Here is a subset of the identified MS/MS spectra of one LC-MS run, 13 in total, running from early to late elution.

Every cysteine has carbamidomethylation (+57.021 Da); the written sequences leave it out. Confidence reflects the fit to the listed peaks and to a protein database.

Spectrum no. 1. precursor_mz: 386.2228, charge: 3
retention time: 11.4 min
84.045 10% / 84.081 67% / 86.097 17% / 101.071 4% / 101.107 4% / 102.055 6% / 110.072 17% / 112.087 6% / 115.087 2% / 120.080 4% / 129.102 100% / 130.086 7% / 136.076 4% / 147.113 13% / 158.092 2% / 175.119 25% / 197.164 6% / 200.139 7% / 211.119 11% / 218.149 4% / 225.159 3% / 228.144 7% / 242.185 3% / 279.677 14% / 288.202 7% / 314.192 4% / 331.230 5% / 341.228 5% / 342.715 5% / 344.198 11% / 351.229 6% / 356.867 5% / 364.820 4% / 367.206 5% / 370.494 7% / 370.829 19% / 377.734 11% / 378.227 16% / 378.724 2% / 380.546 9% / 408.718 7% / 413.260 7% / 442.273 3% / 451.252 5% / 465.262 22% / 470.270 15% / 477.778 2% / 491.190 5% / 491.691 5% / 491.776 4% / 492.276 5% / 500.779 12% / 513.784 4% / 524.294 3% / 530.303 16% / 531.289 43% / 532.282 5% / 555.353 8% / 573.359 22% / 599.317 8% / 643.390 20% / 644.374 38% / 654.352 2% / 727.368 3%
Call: ARIEEQVRR
Confidence: very high
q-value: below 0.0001
From protein: Uncharacterized protein (A0A7M6UDT2)
Order not shown by the fragments: A1-R2, V7-R8
Fragment assignments:
imm(E-H2O) 84.045
imm(L/I) 86.097
imm(Q) 101.071
imm(E) 102.055
imm(R-NH3) 112.087
y(1)-NH3 158.092
y(1) 175.119
b(2)-NH3 211.119
b(2) 228.144
y(4)²⁺ 279.677
y(2)-NH3 314.192
b(3) 341.228
y(5)²⁺ 344.198
precursor-NH3³⁺ 380.546
y(6)²⁺ 408.718
y(3)-NH3 413.260
y(7)²⁺ 465.262
b(4) 470.270
b(8)²⁺ 491.776
b(8)²⁺ M+1 492.276
b(5) 599.317
b(6) 727.368

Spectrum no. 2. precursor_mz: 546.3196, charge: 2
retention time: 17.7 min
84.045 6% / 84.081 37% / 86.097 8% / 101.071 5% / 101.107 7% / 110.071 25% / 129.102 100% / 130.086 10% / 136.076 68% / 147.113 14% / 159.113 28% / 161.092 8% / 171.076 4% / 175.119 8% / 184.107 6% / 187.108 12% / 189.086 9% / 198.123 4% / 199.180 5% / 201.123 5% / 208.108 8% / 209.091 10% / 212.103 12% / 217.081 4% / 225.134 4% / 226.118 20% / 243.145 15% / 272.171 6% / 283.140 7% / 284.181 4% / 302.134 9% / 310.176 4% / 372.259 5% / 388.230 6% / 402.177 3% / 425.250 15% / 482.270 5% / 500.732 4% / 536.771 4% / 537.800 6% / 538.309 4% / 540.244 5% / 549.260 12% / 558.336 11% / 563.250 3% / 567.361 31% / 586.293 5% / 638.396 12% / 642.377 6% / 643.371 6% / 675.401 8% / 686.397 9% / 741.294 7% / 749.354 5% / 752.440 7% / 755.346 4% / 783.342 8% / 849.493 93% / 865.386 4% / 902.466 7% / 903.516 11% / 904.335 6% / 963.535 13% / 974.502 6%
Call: KNPNAPVVPR
Confidence: very high
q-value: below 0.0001
From protein: Alpha-1,4 glucan phosphorylase (100117812, A0A7M7H8P1)
Order not shown by the fragments: P6-V8
Fragment assignments:
imm(K-NH3) 84.081
a(1) 101.107
y(1) 175.119
b(2)-H2O 225.134
b(2)-NH3 226.118
b(2) 243.145
y(2) 272.171
internal PNA 283.140
y(5)²⁺ 284.181
y(8)²⁺ 425.250
y(9)²⁺ 482.270
precursor-NH3²⁺ 537.800
y(5) 567.361
y(6) 638.396
y(7) 752.440
y(8) 849.493
y(9) 963.535

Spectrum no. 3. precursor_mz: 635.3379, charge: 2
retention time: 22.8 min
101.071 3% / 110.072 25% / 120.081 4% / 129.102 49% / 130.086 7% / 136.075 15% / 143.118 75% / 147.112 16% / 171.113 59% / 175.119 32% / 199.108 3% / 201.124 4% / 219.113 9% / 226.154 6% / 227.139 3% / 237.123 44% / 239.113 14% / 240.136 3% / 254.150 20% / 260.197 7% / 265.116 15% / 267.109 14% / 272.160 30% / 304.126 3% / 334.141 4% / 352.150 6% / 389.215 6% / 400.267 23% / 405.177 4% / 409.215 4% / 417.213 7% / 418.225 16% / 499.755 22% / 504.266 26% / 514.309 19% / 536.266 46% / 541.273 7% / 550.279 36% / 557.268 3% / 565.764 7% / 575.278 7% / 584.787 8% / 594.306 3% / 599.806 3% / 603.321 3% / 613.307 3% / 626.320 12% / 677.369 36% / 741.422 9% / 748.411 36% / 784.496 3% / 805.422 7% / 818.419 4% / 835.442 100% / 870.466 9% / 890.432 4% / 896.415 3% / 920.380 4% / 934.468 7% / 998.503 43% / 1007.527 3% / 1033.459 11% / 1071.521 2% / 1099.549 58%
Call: AVTYSAYNPKR
Confidence: high
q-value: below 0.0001
From protein: Serpin domain-containing protein (A0A7M7H1M7)
Order not shown by the fragments: A1-V2, P9-K10
Fragment assignments:
imm(Y) 136.075
a(2) 143.118
b(2) 171.113
y(1) 175.119
internal VT 201.124
internal PK 226.154
internal TY-CO 237.123
b(3)-H2O 254.150
internal TY 265.116
b(3) 272.160
internal TYS-H2O 334.141
internal TYS 352.150
y(3) 400.267
y(7)-H2O²⁺ 409.215
b(4)-H2O 417.213
y(7)²⁺ 418.225
y(8)²⁺ 499.755
y(4) 514.309
y(9)-H2O²⁺ 541.273
y(9)²⁺ 550.279
b(6)-H2O 575.278
precursor-H2O²⁺ 626.320
y(5) 677.369
y(6) 748.411
y(7)-NH3 818.419
y(7) 835.442
y(8) 998.503
y(9) 1099.549

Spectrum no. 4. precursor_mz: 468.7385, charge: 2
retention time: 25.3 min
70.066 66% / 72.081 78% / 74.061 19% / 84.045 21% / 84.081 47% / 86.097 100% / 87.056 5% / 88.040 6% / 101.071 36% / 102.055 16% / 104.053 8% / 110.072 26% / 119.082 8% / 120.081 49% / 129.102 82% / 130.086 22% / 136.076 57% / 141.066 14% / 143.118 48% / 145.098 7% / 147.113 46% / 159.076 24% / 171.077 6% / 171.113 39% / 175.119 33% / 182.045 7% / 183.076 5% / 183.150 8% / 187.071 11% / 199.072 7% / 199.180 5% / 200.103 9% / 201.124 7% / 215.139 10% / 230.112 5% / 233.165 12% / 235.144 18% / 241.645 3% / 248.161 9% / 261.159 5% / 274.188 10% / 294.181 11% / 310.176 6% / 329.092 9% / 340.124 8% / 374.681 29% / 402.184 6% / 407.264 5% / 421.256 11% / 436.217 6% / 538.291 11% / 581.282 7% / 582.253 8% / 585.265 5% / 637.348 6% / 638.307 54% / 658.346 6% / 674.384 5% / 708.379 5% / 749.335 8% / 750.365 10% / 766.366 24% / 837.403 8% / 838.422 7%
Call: VAQGCFVR
Confidence: very high
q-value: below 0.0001
From protein: Plus3 domain-containing protein (A0A7M7T731)
Order not shown by the fragments: none
Fragment assignments:
imm(V) 72.081
imm(Q-NH3) 84.045
imm(Q) 101.071
imm(F) 120.081
a(2) 143.118
b(2) 171.113
y(1) 175.119
y(2) 274.188
y(3) 421.256
y(4) 581.282
y(5) 638.307
y(6)-NH3 749.335
y(6) 766.366
y(7) 837.403

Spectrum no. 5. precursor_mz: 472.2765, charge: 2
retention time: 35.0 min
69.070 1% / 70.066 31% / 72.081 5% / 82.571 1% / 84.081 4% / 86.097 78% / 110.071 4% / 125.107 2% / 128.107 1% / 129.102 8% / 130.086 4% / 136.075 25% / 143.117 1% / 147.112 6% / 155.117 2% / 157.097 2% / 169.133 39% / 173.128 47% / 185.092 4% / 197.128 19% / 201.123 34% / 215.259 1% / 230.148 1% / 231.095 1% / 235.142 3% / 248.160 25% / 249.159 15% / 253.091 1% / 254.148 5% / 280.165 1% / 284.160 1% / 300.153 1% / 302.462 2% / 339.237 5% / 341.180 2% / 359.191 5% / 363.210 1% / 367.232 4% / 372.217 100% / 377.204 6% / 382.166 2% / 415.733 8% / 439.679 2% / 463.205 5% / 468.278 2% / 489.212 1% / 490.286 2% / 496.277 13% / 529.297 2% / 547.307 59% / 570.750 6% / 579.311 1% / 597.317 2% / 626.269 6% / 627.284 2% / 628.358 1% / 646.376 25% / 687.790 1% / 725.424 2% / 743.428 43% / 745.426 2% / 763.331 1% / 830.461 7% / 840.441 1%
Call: ISPVGIETK
Confidence: very high
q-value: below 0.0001
From protein: Uncharacterized protein (A0A7M7Q3P4)
Order not shown by the fragments: none
Fragment assignments:
imm(P) 70.066
imm(V) 72.081
imm(K-NH3) 84.081
imm(L/I) 86.097
y(1)-H2O 129.102
y(1)-NH3 130.086
y(1) 147.112
internal VG 157.097
internal PV-CO 169.133
a(2) 173.128
internal SP 185.092
internal PV 197.128
b(2) 201.123
y(2)-H2O 230.148
y(2) 248.160
internal PVG 254.148
b(3)-H2O 280.165
internal SPV 284.160
internal GIE 300.153
internal SPVG 341.180
y(3)-H2O 359.191
y(7)-H2O²⁺ 363.210
internal PVGI 367.232
y(7)²⁺ 372.217
y(3) 377.204
y(8)²⁺ 415.733
y(4) 490.286
internal PVGIE 496.277
y(5)-H2O 529.297
y(5) 547.307
y(6) 646.376
y(7)-H2O 725.424
y(7) 743.428
y(8) 830.461

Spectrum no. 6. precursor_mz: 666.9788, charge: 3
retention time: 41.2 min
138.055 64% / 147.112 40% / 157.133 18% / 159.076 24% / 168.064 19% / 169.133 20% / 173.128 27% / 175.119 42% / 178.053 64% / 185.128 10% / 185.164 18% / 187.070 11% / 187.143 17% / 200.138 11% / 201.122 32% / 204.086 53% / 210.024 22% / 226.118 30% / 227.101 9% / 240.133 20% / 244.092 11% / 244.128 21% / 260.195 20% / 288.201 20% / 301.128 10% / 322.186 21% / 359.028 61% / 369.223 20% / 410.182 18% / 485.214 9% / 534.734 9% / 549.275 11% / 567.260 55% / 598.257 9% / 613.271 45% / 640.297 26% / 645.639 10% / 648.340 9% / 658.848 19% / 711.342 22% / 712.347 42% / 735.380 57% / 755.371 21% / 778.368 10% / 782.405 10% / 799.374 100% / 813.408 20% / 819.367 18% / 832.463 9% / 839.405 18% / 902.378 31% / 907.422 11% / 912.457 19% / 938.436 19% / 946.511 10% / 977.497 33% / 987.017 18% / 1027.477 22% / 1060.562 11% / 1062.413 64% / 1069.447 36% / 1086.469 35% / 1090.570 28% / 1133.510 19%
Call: QKDADVAGDADISVQM(ox)YR as its M+1 isotope
Confidence: high
Order not shown by the fragments: Q1-A4, D5-A10, M16-Y17
Fragment assignments:
y(1) 175.119
b(2)-NH3 240.133
internal AGD 244.092
y(3) 485.214
b(11)-H2O²⁺ 534.734
y(4)-CH4SO 549.275
y(4) 613.271
b(6)-NH3 640.297
y(5)-CH4SO 648.340
b(7)-NH3 711.342
y(5) 712.347
y(6)-CH4SO 735.380
y(14)²⁺ 778.368
y(6) 799.374
y(7) 912.457
y(8) 1027.477
b(11)-NH3 1069.447
b(11) 1086.469

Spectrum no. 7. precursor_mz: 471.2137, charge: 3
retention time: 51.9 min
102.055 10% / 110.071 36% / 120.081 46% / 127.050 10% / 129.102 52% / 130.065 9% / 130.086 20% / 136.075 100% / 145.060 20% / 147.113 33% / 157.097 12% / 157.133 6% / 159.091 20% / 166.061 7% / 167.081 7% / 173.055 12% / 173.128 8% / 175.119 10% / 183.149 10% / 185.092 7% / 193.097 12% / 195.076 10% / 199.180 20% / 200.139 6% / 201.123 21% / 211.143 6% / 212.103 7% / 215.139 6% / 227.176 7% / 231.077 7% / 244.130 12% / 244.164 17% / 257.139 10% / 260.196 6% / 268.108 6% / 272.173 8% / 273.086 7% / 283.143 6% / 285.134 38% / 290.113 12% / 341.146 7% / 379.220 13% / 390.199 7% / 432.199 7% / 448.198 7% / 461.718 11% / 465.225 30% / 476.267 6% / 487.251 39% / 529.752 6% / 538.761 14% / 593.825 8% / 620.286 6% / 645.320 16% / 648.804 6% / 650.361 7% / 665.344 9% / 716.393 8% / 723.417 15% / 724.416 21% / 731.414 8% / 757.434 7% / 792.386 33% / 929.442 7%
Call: DGYFHFGTPNEK
Confidence: very high
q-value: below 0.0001
From protein: 26S proteasome non-ATPase regulatory subunit 8 (100115451, A0A7M7H8U9)
Order not shown by the fragments: G7-T8, N10-E11
Fragment assignments:
imm(E) 102.055
imm(H) 110.071
imm(F) 120.081
y(1)-H2O 129.102
y(1)-NH3 130.086
imm(Y) 136.075
a(2) 145.060
y(1) 147.113
b(2) 173.055
internal PN 212.103
y(4)²⁺ 244.130
internal FH-CO 257.139
internal FH 285.134
internal PNE 341.146
y(3) 390.199
internal FHF 432.199
internal YFH 448.198
y(8)²⁺ 465.225
y(4) 487.251
y(9)-H2O²⁺ 529.752
y(9)²⁺ 538.761
y(10)²⁺ 620.286
y(6) 645.320
y(11)²⁺ 648.804
y(7) 792.386
y(8) 929.442

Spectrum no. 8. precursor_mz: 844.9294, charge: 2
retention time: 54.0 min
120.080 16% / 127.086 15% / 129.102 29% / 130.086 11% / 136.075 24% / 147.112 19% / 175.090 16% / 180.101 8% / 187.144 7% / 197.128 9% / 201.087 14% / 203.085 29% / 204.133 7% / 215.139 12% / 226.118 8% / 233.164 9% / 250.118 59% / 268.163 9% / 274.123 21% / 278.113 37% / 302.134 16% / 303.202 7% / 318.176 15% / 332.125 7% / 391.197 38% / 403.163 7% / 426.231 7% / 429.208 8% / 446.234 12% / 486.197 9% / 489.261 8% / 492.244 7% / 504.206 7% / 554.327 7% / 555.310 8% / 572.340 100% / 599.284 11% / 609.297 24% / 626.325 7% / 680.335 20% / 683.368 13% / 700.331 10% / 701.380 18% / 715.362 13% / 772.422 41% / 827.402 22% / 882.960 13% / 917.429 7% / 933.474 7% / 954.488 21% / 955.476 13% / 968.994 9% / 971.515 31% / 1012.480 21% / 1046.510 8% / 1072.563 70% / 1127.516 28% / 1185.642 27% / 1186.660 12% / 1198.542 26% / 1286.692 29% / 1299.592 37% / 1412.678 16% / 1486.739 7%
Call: AMAETLTQAAEPTNLK
Confidence: very high
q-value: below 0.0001
From protein: Ubiquitin carboxyl-terminal hydrolase MINDY (100121364, A0A7M7G6Z6)
Order not shown by the fragments: A1-M2, Q8-A9, P12-L15
Fragment assignments:
y(1)-H2O 129.102
y(1)-NH3 130.086
y(1) 147.112
a(2) 175.090
internal TL-CO 187.144
internal TL-H2O 197.128
internal AE 201.087
b(2) 203.085
internal TL 215.139
b(3) 274.123
internal AET 302.134
internal MAE 332.125
b(4) 403.163
internal PTNL 426.231
b(5)-H2O 486.197
b(5) 504.206
y(5)-H2O 554.327
y(5)-NH3 555.310
y(5) 572.340
b(6)-H2O 599.284
y(6)-H2O 683.368
b(7)-H2O 700.331
y(6) 701.380
y(7) 772.422
b(9) 917.429
y(9)-NH3 954.488
y(9) 971.515
y(10) 1072.563
y(11) 1185.642
y(12) 1286.692
Probably mixed in: NYLTADGQFAYQNGK, charge 2, m/z 845.39; its peaks: y(2) 204.133, b(2) 278.113, y(3) 318.176, b(3) 391.197, y(4) 446.234, b(4) 492.244, y(5) 609.297, y(6) 680.335, y(7) 827.402, y(9) 1012.480, y(10) 1127.516, y(11) 1198.542, y(12) 1299.592, y(13) 1412.678

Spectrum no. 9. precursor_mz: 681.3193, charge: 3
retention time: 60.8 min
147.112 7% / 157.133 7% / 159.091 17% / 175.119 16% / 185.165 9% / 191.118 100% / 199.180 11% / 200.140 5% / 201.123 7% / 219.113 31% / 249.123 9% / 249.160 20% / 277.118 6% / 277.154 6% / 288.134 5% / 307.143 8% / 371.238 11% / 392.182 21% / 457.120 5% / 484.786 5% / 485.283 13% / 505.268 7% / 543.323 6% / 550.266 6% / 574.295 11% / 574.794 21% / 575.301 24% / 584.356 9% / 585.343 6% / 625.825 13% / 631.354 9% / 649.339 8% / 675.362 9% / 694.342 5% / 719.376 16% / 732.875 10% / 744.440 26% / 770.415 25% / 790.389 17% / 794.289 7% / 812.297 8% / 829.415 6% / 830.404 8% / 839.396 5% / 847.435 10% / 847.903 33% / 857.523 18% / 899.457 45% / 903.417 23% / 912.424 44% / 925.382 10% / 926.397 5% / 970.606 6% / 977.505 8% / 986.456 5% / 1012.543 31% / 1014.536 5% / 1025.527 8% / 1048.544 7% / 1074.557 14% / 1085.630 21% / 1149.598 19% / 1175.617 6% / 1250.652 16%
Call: AFEDDDVTHIEGEVNPVR
Confidence: very high
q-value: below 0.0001
From protein: Obg-like ATPase 1 (A0A7M7LS78)
Order not shown by the fragments: A1-F2, G12-E13, P16-V17
Fragment assignments:
y(1) 175.119
a(2) 191.118
internal VT 201.123
b(2) 219.113
internal FE-CO 249.123
internal FE 277.118
y(3) 371.238
y(4) 485.283
y(10)²⁺ 575.301
y(5) 584.356
y(11)²⁺ 625.825
y(12)²⁺ 675.362
y(13)²⁺ 732.875
y(7) 770.415
y(14)²⁺ 790.389
y(15)-NH3²⁺ 839.396
y(15)²⁺ 847.903
y(8) 899.457
y(16)-H2O²⁺ 903.417
y(16)²⁺ 912.424
y(9) 1012.543
y(10) 1149.598
y(11) 1250.652

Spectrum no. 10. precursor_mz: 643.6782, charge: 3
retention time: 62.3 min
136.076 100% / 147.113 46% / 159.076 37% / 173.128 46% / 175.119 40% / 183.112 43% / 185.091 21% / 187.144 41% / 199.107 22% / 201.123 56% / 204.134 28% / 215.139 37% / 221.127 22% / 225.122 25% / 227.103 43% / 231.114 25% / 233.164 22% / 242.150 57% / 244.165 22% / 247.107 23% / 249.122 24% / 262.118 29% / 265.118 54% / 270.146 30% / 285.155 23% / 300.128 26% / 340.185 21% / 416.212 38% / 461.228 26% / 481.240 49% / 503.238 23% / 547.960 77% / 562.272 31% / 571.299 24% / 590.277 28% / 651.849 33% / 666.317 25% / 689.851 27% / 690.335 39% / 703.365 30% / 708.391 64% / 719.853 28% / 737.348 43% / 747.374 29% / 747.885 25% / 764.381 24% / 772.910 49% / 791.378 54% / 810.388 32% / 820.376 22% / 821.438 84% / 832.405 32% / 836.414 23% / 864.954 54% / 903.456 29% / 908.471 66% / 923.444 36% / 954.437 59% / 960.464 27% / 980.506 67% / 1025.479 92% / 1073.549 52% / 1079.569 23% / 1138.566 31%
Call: ISSPELTKLQELEDQAK
Confidence: very high
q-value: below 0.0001
Order not shown by the fragments: T7-K8, E13-A16
Fragment assignments:
y(1) 147.113
a(2) 173.128
b(2)-H2O 183.112
b(2) 201.123
b(3)-H2O 270.146
internal PEL 340.185
y(14)³⁺ 547.960
y(5) 590.277
y(11)²⁺ 651.849
y(6) 703.365
y(12)²⁺ 708.391
y(13)²⁺ 772.910
y(14)²⁺ 821.438
y(7) 832.405
y(15)²⁺ 864.954
y(16)²⁺ 908.471
y(8) 960.464
y(9) 1073.549

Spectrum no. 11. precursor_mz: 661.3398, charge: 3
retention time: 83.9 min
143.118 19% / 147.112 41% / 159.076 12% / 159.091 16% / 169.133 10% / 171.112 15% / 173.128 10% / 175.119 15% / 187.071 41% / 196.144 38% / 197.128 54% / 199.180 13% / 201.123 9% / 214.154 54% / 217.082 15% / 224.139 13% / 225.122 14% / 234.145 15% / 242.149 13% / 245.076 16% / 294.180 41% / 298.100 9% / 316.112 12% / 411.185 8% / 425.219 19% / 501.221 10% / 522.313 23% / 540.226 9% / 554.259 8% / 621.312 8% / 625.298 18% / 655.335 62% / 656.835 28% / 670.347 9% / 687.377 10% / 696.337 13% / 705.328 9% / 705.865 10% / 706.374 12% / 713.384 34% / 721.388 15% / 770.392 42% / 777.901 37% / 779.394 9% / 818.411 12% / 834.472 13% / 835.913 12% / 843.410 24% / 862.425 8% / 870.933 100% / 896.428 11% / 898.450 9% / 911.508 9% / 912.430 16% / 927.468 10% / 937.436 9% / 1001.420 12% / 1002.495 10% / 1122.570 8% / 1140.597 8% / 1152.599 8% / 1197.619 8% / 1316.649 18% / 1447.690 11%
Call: QIGEEIARLEFAAEMFK
Confidence: very high
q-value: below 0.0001
Order not shown by the fragments: G3-E4, R8-E10
Fragment assignments:
internal IG-CO 143.118
y(1) 147.112
internal GE-CO 159.076
internal IG 171.112
internal GE 187.071
a(2) 214.154
b(2)-H2O 224.139
b(2)-NH3 225.122
b(2) 242.149
y(2) 294.180
internal GEE-H2O 298.100
internal GEE 316.112
b(4)-NH3 411.185
y(3) 425.219
b(5)-NH3 540.226
y(4) 554.259
y(10)²⁺ 621.312
y(5) 625.298
precursor-H2O³⁺ 655.335
y(11)²⁺ 656.835
b(6) 670.347
y(6) 696.337
b(13)-H2O²⁺ 705.865
y(12)²⁺ 713.384
b(14)-H2O²⁺ 770.392
y(13)²⁺ 777.901
b(14)²⁺ 779.394
b(15)-H2O²⁺ 835.913
y(7) 843.410
y(15)-NH3²⁺ 862.425
y(15)²⁺ 870.933
y(16)²⁺ 927.468
b(10)-NH3 1122.570

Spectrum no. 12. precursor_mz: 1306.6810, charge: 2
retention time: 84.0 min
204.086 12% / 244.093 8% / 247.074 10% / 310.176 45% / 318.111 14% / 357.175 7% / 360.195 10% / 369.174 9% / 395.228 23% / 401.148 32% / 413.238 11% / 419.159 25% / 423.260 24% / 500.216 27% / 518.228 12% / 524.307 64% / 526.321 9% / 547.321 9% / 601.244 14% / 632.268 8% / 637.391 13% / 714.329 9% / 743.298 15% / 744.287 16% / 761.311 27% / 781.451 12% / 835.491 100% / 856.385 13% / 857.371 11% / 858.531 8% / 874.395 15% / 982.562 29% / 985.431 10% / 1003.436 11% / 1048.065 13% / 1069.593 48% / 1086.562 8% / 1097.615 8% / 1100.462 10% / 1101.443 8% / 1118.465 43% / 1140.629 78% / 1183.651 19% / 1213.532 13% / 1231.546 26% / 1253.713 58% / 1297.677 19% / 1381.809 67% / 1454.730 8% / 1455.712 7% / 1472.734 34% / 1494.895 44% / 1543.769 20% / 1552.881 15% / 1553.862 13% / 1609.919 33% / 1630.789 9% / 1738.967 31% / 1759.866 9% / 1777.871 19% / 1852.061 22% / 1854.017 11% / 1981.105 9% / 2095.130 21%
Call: MDATVNELEDIKIASFPTITLYK
Confidence: very high
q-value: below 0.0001
From protein: Protein disulfide-isomerase (100121753, A0A7M7G6G1)
Order not shown by the fragments: M1-D2, P17-T18, Y22-K23
Fragment assignments:
internal NE 244.093
b(2) 247.074
y(2) 310.176
b(3) 318.111
internal NEL 357.175
b(4)-H2O 401.148
internal PTIT 413.238
b(4) 419.159
y(3) 423.260
b(5)-H2O 500.216
b(5) 518.228
y(4) 524.307
internal PTITL 526.321
b(6) 632.268
y(5) 637.391
b(7)-H2O 743.298
b(7)-NH3 744.287
b(7) 761.311
y(7) 835.491
b(8)-H2O 856.385
b(8)-NH3 857.371
b(8) 874.395
y(8) 982.562
b(9)-H2O 985.431
b(9) 1003.436
y(18)²⁺ 1048.065
y(9) 1069.593
y(19)²⁺ 1097.615
b(10)-H2O 1100.462
b(10)-NH3 1101.443
b(10) 1118.465
y(10) 1140.629
y(21)²⁺ 1183.651
b(11)-H2O 1213.532
b(11) 1231.546
y(11) 1253.713
precursor-H2O²⁺ 1297.677
y(12) 1381.809
b(13)-H2O 1454.730
b(13)-NH3 1455.712
b(13) 1472.734
y(13) 1494.895
b(14) 1543.769
y(14) 1609.919
b(15) 1630.789
y(15) 1738.967
b(16)-H2O 1759.866
b(16) 1777.871
y(16) 1852.061
y(17) 1981.105
y(18) 2095.130

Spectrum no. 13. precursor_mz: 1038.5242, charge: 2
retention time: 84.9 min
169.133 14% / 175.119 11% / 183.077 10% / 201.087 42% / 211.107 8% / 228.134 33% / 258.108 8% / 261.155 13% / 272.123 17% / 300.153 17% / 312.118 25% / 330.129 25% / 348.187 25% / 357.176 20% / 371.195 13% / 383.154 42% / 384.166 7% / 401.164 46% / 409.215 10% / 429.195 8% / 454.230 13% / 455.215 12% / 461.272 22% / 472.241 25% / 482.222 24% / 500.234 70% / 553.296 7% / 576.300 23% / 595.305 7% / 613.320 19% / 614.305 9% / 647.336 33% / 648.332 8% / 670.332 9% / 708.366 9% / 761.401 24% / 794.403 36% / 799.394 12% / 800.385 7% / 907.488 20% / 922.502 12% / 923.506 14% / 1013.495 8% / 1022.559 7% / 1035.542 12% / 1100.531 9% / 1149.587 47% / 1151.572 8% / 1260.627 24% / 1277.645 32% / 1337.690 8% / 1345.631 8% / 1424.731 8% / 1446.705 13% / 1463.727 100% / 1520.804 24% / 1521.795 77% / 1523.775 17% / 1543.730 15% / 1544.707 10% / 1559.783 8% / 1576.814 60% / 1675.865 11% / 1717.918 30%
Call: EAEAVIWQNQLFADLSNK
Confidence: very high
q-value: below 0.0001
Order not shown by the fragments: E1-A2, N17-K18
Fragment assignments:
b(2)-H2O 183.077
b(2) 201.087
y(2) 261.155
internal AEA 272.123
internal EAV 300.153
b(3)-H2O 312.118
b(3) 330.129
y(3) 348.187
internal AEAV 371.195
b(4)-H2O 383.154
b(4) 401.164
y(4) 461.272
a(5) 472.241
b(5)-H2O 482.222
b(5) 500.234
y(5) 576.300
b(6)-H2O 595.305
b(6) 613.320
y(6) 647.336
y(7) 794.403
b(7) 799.394
y(8) 907.488
y(9) 1035.542
y(10) 1149.587
y(11)-NH3 1260.627
y(11) 1277.645
y(12)-NH3 1446.705
y(12) 1463.727
y(13)-NH3 1559.783
y(13) 1576.814
y(14) 1675.865

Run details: The sample is from Nasonia vitripennis. Enzyme: trypsin. Instrument = Q Exactive HF.